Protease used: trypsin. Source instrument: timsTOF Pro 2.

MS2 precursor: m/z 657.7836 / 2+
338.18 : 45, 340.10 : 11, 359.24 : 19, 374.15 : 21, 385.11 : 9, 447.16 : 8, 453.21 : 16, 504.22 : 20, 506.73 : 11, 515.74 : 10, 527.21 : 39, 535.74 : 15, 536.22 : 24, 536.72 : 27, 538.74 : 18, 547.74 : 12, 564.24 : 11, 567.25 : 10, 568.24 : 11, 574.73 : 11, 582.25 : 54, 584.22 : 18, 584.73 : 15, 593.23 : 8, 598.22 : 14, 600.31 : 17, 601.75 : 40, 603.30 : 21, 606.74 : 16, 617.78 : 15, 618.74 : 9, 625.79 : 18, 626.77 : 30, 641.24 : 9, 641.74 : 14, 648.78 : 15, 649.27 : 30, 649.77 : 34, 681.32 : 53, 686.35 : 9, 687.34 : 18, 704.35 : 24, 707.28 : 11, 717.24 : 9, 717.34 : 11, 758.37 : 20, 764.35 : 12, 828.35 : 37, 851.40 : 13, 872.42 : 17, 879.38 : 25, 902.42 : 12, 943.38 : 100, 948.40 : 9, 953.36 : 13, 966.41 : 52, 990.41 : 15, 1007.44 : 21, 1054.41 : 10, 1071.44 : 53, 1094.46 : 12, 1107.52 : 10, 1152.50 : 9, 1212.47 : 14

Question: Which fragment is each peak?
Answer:
mz,ion
359.24,y3
603.30,y5
704.35,y6
851.40,y7
966.41,y8
1094.46,y9
547.74,y9^2
686.35,y6-H2O
687.34,y6-NH3
902.42,y8-CH4SO
948.40,y8-H2O
515.74,y9-CH4SO^2
538.74,y9-H2O^2
567.25,y10-H2O^2
447.16,b4-NH3
625.79,parent-CH4SO^2
648.78,parent-H2O^2
649.27,parent-NH3^2
649.77,parent-NH3^2 iso1

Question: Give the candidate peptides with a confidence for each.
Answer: YGQDM(ox)TEDIAR, firm, 99%
Probable co-eluting peptide: NMQDM(ox)VEDYR/2 at m/z 658.76, with y2 338.18, b3 374.15, y3 453.21, y4 582.25, y5 681.32, y6 828.35, y7 943.38, y8 1071.44